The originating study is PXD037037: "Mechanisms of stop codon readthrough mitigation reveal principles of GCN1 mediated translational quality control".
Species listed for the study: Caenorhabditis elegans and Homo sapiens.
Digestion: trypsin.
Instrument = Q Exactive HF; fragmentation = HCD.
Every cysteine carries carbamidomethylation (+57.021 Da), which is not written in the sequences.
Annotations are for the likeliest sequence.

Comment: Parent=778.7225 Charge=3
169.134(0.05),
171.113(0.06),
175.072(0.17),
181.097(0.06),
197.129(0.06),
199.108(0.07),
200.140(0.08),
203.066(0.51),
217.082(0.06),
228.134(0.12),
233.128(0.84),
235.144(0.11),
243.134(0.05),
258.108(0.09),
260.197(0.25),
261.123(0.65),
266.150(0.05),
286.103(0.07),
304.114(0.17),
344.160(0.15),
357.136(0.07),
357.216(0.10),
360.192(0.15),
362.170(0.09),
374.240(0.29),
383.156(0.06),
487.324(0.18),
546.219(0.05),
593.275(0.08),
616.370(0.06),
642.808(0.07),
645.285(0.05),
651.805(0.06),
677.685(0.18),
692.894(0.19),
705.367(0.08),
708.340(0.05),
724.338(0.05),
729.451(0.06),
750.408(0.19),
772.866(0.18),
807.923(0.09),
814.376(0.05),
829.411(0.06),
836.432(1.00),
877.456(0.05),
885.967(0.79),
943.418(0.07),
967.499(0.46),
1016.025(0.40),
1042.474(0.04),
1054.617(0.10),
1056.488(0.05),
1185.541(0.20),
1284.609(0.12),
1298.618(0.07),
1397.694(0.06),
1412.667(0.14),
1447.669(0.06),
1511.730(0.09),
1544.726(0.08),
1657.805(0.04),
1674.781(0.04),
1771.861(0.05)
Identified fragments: y(2) = 260.197, y(3) = 374.240, y(4) = 487.324, y(5) = 616.370, y(6) = 729.451, y(9) = 1054.617, y(12)^2+ = 692.894, y(13)^2+ = 750.408, y(14)^2+ = 807.923, y(15)^2+ = 836.432, y(16)^2+ = 885.967, y(17)^2+ = 967.499, y(18)^2+ = 1016.025, y(18)^3+ = 677.685, b(2) = 203.066, b(3) = 304.114, y(3)-NH3 = 357.216, y(16)-NH3^2+ = 877.456, b(3)-H2O = 286.103, b(4)-H2O = 383.156, b(5)-H2O = 546.219, b(6)-H2O = 645.285, a(2) = 175.072, PV-CO internal = 169.134, TP-CO internal = 171.113, TP-H2O internal = 181.097, PV internal = 197.129, TP internal = 199.108, IN-CO internal = 200.140, DT internal = 217.082, IN internal = 228.134, PY-CO internal = 233.128, EI internal = 243.134, PY internal = 261.123, TPY-H2O internal = 344.160, PYV internal = 360.192, TPY internal = 362.170
Proposed peptide: SDTPYVGDDSSRPVEIEINIK, probability 99%
PTMs: none; Chemical formula: C100H160N26O38; Calculated mass: 2333.1387 Da; Precursor mass error: +3.0 ppm; Explained intensity: 79%; Bond coverage: 14 of 20; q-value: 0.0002; Organism: Caenorhabditis elegans; Measured neutral mass: 2333.146 Da; Residues whose order the peaks leave open: S1-D2, S10-R12, P13-E15, I20-K21